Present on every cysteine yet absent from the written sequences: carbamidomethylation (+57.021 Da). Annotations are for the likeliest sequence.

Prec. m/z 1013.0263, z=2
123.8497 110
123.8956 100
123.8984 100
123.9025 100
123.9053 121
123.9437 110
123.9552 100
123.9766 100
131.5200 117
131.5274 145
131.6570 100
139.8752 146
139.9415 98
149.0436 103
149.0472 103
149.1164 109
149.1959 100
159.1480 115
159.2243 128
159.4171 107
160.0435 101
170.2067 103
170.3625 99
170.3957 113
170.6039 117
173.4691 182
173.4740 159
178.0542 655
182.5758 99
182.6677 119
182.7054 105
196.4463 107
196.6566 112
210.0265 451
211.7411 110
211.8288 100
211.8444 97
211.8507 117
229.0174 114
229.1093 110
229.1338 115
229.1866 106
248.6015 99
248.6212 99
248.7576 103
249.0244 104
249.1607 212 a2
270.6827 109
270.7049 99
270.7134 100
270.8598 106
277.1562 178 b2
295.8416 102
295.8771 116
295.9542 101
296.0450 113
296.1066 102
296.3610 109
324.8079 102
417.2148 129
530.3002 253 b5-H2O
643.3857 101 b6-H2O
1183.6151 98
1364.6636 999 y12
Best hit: IYLGTIPDFTTEDIEGLK (about even, 60%)
Precursor neutral mass: 2024.038 Da

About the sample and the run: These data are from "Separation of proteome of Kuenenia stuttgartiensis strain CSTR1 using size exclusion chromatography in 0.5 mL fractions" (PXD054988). The material is from Candidatus Kuenenia stuttgartensis. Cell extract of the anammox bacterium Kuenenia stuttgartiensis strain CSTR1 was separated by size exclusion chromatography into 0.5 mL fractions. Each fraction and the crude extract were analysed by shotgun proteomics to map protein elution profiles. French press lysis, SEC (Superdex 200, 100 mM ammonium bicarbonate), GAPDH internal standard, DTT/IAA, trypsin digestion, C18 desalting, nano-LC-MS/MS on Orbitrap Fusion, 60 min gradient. Proteins were cut into peptides with trypsin. Acquisition: HCD on Orbitrap Fusion.